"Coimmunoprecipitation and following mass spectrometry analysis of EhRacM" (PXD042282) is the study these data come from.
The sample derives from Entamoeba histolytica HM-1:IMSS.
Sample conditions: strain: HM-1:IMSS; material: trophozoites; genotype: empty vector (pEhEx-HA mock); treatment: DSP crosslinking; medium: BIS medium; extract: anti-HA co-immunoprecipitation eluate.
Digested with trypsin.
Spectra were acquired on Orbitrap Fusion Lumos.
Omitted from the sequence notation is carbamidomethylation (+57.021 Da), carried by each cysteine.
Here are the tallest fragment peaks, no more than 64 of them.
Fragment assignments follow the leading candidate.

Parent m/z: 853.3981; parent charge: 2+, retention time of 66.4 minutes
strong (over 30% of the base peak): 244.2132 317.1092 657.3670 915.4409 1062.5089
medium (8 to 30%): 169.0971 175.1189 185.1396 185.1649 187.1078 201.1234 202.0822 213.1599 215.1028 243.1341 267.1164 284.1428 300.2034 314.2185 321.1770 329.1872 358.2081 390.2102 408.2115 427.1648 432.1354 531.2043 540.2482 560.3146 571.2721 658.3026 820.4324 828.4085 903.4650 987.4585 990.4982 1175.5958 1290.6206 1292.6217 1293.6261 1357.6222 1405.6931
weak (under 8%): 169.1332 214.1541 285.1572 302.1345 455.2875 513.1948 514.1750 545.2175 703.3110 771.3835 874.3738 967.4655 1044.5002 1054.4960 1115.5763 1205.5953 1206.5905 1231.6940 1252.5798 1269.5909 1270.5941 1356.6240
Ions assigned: [(321.1770, "y3 +SSK"), (408.2115, "y4 +S"), (571.2721, "y5 +Y"), (658.3026, "y6 +S"), (771.3835, "y7 +L"), (828.4085, "y8 +G"), (915.4409, "y9 +S"), (1062.5089, "y10 +F"), (1175.5958, "y11 +I"), (1290.6206, "y12 +D"), (215.1028, "b2 +VD"), (302.1345, "b3 +S"), (531.2043, "b5 +ND"), (1044.5002, "y10-H2O"), (513.1948, "b5-H2O"), (514.1750, "b5-NH3"), (187.1078, "a2"), (317.1092, "internal-DSN"), (432.1354, "internal-DSND")]
Best match: VDSNDIFSGLSYSSSK
Certainty: almost certain, 99%
Theoretical neutral mass: 1704.7843 Da
Error: -1.5 ppm
Bond coverage: 12 of 15
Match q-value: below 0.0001
From protein: J domain-containing protein (EHI_155700, C4LWB9)
Protein's organism: Entamoeba histolytica
Measured neutral mass: 1704.782 Da
Order not shown by the fragments: V1-D2, S14-K16